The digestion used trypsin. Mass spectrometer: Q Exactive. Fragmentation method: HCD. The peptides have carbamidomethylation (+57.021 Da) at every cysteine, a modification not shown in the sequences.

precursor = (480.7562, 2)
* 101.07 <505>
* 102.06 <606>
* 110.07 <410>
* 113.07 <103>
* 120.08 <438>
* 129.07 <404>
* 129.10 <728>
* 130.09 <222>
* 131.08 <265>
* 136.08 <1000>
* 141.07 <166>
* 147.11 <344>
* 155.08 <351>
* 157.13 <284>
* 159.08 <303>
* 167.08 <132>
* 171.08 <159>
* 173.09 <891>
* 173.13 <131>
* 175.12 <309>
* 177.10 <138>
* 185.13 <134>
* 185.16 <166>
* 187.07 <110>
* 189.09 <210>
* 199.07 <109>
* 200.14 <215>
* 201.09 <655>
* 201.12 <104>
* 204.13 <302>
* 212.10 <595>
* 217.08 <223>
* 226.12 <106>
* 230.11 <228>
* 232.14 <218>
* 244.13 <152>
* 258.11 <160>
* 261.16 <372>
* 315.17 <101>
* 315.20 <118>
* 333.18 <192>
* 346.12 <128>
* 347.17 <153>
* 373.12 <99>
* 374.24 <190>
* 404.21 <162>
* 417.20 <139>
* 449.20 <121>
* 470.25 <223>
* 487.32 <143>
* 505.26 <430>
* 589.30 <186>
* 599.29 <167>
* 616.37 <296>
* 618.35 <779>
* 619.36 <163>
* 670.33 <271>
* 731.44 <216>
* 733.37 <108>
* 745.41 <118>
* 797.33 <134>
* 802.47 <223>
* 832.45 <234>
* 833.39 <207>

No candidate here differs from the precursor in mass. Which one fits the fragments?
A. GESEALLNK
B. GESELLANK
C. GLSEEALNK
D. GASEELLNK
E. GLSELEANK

GASEELLNK, choice D. Matched b and y fragment ions: 5 for A, 3 for B, 3 for C, 8 for D and 2 for E.

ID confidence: 0.99
Interpreted peaks: 101.07 = a2, 102.06 = imm E, 129.07 = b2, 129.10 = y1-18, 130.09 = y1-17, 147.11 = y1, 244.13 = y2-17, 261.16 = y2, 374.24 = y3, 487.32 = y4, 616.37 = y5, 745.41 = y6, 832.45 = y7